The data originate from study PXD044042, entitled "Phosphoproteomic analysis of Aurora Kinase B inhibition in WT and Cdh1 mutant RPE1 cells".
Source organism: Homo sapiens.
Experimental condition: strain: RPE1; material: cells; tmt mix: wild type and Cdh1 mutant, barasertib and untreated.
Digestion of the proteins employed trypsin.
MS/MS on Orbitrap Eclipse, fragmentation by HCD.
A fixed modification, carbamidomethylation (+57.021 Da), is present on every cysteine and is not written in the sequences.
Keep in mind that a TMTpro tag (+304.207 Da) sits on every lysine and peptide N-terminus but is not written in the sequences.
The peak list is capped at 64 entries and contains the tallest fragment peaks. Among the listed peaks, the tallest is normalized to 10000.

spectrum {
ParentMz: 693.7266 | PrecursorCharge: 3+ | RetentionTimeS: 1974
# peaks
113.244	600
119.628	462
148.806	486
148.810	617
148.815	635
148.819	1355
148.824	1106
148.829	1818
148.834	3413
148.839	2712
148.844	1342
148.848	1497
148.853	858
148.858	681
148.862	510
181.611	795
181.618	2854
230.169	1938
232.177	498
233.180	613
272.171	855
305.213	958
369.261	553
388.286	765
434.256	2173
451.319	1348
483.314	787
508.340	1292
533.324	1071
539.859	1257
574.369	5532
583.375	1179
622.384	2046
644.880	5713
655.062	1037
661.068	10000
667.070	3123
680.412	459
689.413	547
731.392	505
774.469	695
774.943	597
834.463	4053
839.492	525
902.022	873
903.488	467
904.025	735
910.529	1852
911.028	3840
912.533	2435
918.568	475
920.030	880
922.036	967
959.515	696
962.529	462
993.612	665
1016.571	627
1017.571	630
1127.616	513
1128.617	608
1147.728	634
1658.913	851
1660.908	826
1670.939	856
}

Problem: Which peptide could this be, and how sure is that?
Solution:
- EVKLS[Phospho]PDNGK (0.99)

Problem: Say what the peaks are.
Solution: 451.319 -> y1 | 508.340 -> y2 | 622.384 -> y3 | 834.463 -> y5 | 434.256 -> b1 | 533.324 -> b2 | 483.314 -> b3++ | 539.859 -> b4++ | 903.488 -> y6-H3PO4 | 1016.571 -> y7-H3PO4 | 774.469 -> y9-H3PO4++ | 1147.728 -> b5-H3PO4 | 574.369 -> b5-H3PO4++ | 680.412 -> b7-H3PO4++ | 661.068 -> prec-H3PO4+++ | 305.213 -> tag ion | 1017.571 -> y7-H3PO4 isotope